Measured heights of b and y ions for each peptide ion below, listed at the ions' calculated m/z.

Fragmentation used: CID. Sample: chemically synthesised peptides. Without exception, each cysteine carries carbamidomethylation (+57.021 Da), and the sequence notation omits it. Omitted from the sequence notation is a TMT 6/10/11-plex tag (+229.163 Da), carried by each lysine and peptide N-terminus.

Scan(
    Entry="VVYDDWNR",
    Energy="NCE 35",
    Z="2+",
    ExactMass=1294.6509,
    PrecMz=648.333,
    mz_array=[329.239,428.307,475.241,590.268,591.370,705.295,706.397,821.424,868.358,967.427,1007.504,1121.547],
    intensity_array=[15,11,92,52,22,5,60,100,9,20,5,8],
    annotation=["b1+","b2+","y3+","y4+","b3+","y5+","b4+","b5+","y6+","y7+","b6+","b7+"]
)

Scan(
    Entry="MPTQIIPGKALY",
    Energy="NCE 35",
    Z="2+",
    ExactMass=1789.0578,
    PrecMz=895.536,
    mz_array=[361.211,559.311,687.370,712.939,715.434,723.460,748.457,780.482,800.454,804.999,877.534,913.538,990.619,1103.703,1231.761,1332.809,1429.862],
    intensity_array=[27,3,17,23,2,2,31,5,38,53,100,40,27,10,3,2,51],
    annotation=["b1+","b3+","b4+","b9++","y11++","y4+","b10++","y5+","b5+","b11++","y6+","b6+","y7+","y8+","y9+","y10+","y11+"]
)

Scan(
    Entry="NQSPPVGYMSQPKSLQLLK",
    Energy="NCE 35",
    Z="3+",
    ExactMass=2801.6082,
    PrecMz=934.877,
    mz_array=[344.213,376.276,472.272,489.360,559.304,602.444,644.442,656.357,692.968,730.502,756.997,800.514,843.586,852.478,866.034,909.499,947.565,976.076,980.522,1025.610,1037.064,1072.562,1074.137,1101.093,1122.663,1157.635,1166.179,1203.603,1214.177,1230.208,1287.876,1290.635,1384.929,1418.694,1600.020],
    intensity_array=[10,23,23,14,39,13,6,3,87,20,10,18,10,38,3,10,4,22,14,4,14,16,13,14,100,24,32,8,14,11,20,6,23,15,4],
    annotation=["b1+","y1+","b2+","y2+","b3+","y3+","y7++","b4+","y8++","y4+","y9++","y10++","y5+","b6+","y11++","b7+","y12++","y13++","b14++","y14++","b15++","b8+","y15++","b16++","y16++","b17++","y17++","b9+","b18++","y18++","y7+","b10+","y8+","b11+","y10+"]
)

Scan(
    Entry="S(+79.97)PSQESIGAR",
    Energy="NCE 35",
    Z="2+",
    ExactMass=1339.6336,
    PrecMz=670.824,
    mz_array=[303.178,397.169,416.262,503.294,632.336,709.312,760.395,838.355,847.427,944.480,1038.471,1095.492,1166.529],
    intensity_array=[4,38,4,19,10,2,6,10,2,100,1,1,4],
    annotation=["y3+","b1+","y4+","y5+","y6+","b4+","y7+","b5+","y8+","y9+","b7+","b8+","b9+"]
)

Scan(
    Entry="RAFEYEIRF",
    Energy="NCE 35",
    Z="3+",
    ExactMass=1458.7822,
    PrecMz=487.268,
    mz_array=[166.086,193.639,229.158,302.692,322.187,364.192,367.213,386.271,435.271,448.745,457.308,513.266,564.314,569.808,647.859,727.377,856.420,1025.525],
    intensity_array=[3,3,2,3,5,1,16,2,33,10,2,100,8,10,2,13,2,2],
    annotation=["y1+","b1++","b2++","b3++","y2+","y5++","b4++","b1+","y3+","b5++","b2+","b6++","y4+","b7++","b8++","y5+","y6+","b6+"]
)

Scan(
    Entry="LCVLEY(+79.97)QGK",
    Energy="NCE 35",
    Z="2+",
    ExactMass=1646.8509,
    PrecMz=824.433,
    mz_array=[343.254,376.276,433.297,503.285,523.760,561.356,573.294,602.353,653.309,715.437,804.385,844.480,933.428,1046.512,1087.510,1145.581,1215.568,1272.590,1305.611],
    intensity_array=[43,28,35,71,3,20,2,83,3,72,62,71,21,100,23,37,28,20,23],
    annotation=["b1+","y1+","y2+","b2+","y6++","y3+","y7++","b3+","y8++","b4+","y4+","b5+","y5+","y6+","b6+","y7+","b7+","b8+","y8+"]
)

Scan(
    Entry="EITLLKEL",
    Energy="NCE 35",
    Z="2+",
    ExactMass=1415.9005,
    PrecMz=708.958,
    mz_array=[359.213,472.297,473.313,529.855,573.345,578.889,618.402,643.410,686.429,731.486,799.513,844.570,945.618,1058.702],
    intensity_array=[32,19,5,4,19,56,25,100,27,21,18,15,36,27],
    annotation=["b1+","b2+","y6++","y7++","b3+","b6++","y3+","b7++","b4+","y4+","b5+","y5+","y6+","y7+"]
)